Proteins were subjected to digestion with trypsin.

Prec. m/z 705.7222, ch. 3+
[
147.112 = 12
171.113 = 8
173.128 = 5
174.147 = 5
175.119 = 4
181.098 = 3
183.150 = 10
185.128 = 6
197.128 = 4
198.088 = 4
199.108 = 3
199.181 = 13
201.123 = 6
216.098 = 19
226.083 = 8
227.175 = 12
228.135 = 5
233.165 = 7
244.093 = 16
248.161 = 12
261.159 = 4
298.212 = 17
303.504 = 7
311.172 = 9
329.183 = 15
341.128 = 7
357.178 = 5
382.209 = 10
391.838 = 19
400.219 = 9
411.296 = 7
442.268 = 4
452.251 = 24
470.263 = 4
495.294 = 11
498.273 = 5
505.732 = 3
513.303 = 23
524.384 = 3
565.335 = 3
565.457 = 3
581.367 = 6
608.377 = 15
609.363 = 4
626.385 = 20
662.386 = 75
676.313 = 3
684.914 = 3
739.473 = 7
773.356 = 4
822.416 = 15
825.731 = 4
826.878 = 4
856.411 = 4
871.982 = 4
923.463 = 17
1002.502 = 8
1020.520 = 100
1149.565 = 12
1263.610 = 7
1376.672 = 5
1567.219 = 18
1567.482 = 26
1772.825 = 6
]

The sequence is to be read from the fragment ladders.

The 3+ precursor ion, m/z 705.7222, has neutral mass 2114.145 Da.

The y ions, taken from the C-terminus, build up from water plus a proton (19.018):
y1 147.112: +128.094 = K
y2 248.161: +101.049 = T
y4 452.251: +204.090 = possibly F + G (order not shown)
y5 565.335: +113.084 = L/I
y6 662.386: +97.051 = P
y7 822.416: +160.030 = C(+57.02)
y8 923.463: +101.047 = T
y9 1020.520: +97.057 = P
y10 1149.565: +129.045 = E
y11 1263.610: +114.045 = N
How far from the last y ion to MH+? 851.54 = a stretch that the mass alone does not identify

The b series is read from the N-terminus and starts from a proton (1.007):
b2 201.123: +200.116 = possibly L/I + S, or T + V (order not shown)
b3 329.183: +128.060 = Q
b4 442.268: +113.085 = L/I
b5 513.303: +71.035 = A
b6 626.385: +113.082 = L/I
b7 739.473: +113.088 = L/I

Given the precursor mass, the b ion at 739.473 and the y ion at 1263.610 break bonds that are 113.08 apart: L/I

From these steps alone: [200.116]QLALLLNEPTC[+57.0215]PL[204.090]TK. Each L may be isoleucine.

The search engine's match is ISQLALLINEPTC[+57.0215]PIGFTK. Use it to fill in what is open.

- IS: calculated 200.116, observed 200.116
- GF: calculated 204.090, observed 204.090
Calculated mass 2114.145 Da; observed 2114.145 Da.

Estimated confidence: very strong
Peak assignments:
ion	m/z
y1	147.112
internal IG	171.113
a2	173.128
internal PT-H2O	181.098
internal LA	185.128
internal SQ-H2O	198.088
internal PT	199.108
internal LL-CO	199.181
b2	201.123
internal SQ	216.098
internal NE-H2O	226.083
internal LL	227.175
internal IN	228.135
internal NE	244.093
y2	248.161
internal LAL	298.212
b3-H2O	311.172
b3	329.183
internal INE	357.178
internal SQLA	400.219
internal LALL	411.296
b4	442.268
y4	452.251
internal LINE	470.263
b5-H2O	495.294
b5	513.303
y5	565.335
b6-H2O	608.377
b6-NH3	609.363
b6	626.385
y6	662.386
b7	739.473
y7	822.416
y8	923.463
y9-H2O	1002.502
y9	1020.520
y10	1149.565
y11	1263.610
y12	1376.672